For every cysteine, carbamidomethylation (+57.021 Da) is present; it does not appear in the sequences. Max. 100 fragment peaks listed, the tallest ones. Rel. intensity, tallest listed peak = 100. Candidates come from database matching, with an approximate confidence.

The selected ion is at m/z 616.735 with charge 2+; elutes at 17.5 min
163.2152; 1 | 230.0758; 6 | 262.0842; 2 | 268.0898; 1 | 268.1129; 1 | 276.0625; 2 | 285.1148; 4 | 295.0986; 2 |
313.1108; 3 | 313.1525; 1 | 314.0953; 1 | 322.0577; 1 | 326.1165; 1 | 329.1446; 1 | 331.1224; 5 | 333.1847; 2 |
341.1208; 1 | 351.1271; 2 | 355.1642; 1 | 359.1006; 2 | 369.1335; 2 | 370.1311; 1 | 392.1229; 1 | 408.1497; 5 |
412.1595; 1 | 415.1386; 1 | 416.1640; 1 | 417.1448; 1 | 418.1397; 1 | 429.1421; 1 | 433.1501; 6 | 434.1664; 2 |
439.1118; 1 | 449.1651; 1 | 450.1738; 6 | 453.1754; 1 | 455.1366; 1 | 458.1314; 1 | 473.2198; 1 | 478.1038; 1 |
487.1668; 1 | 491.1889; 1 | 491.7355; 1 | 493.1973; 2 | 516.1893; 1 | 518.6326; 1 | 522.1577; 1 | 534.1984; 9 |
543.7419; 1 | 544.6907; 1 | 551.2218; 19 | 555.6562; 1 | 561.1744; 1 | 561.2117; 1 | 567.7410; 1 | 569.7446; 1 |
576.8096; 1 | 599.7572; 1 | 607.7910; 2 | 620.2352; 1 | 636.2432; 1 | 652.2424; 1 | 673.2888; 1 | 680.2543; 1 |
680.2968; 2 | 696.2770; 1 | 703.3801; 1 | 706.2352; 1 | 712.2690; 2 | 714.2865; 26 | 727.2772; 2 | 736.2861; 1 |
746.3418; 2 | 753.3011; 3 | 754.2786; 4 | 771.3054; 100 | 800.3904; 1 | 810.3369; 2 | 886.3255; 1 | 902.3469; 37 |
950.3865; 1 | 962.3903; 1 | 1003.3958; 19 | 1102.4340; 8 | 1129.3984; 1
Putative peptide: DNTMGYTCDR
Estimated confidence: near certain, 99%
Monoisotopic mass: 1231.4598 Da | Matched intensity: 72% | Cleavages seen: 6 of 9 | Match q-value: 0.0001 | Neutral mass: 1231.455 Da
Marked peaks: 230.0758 -> b2, 262.0842 -> int(TC), 276.0625 -> int(CD), 313.1108 -> b3-H2O, 314.0953 -> b3-NH3, 331.1224 -> b3, 433.1501 -> y3-NH3, 450.1738 -> y3, 453.1754 -> int(TMGY), 493.1973 -> y8-H2O++, 534.1984 -> y4-NH3, 551.2218 -> y4, 696.2770 -> y5-H2O, 714.2865 -> y5, 753.3011 -> y6-H2O, 754.2786 -> y6-NH3, 771.3054 -> y6, 902.3469 -> y7, 1003.3958 -> y8

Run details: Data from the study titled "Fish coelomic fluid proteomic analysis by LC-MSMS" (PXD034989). Protein cleavage by trypsin. Spectra from timsTOF Pro.